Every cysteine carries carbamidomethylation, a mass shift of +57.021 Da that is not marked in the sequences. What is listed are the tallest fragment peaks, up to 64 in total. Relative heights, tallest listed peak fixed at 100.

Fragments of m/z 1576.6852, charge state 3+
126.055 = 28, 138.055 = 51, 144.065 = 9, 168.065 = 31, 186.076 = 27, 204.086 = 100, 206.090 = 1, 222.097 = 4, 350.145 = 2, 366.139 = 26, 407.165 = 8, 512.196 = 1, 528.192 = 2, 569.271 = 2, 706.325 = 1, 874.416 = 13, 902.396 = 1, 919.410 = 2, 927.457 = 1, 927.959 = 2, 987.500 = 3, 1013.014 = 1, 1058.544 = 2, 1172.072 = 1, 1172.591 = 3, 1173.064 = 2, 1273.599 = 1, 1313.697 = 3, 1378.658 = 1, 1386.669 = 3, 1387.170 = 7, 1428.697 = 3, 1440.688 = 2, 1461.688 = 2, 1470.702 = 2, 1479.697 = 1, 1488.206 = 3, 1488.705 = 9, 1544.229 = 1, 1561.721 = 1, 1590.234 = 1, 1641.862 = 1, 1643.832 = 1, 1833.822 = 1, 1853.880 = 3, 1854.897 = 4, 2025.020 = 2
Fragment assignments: 569.271 y5, 706.325 y6, 874.416 y8, 987.500 y9, 1058.544 y10, 1313.697 y13, 1428.697 y14, 1641.862 y16, 1853.880 y18, 927.457 y18²⁺, 1172.072 y23²⁺, 919.410 b9, 902.396 b9-NH3, 138.055 oxonium HexNAc fragment, 144.065 oxonium HexNAc fragment, 168.065 oxonium HexNAc-2H2O, 186.076 oxonium HexNAc-H2O, 204.086 oxonium HexNAc, 366.139 oxonium HexHexNAc, 512.196 oxonium HexHexNAcFuc, 528.192 oxonium Hex2HexNAc, 1386.669 Y0²⁺, 1488.206 Y1²⁺, 927.959 y18²⁺+i, 1387.170 Y0²⁺+i, 1488.705 Y1²⁺+i, 1854.897 y18+i
Candidate sequences:
1) NISDGFDGIPDNVDAALALPAHSYSGR with an N-glycan of about 1956 Da, composition not settled, probability 0.90
Neutral mass: 4727.034 Da

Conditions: The sample is from Homo sapiens. Experimental condition: material: integrin adhesion complexes from keratinocytes; time: 72 h culture; extract: DTBP-crosslinked integrin adhesion complex isolation, in-gel trypsin digestion. For digestion, trypsin was used. The data come from Q Exactive HF.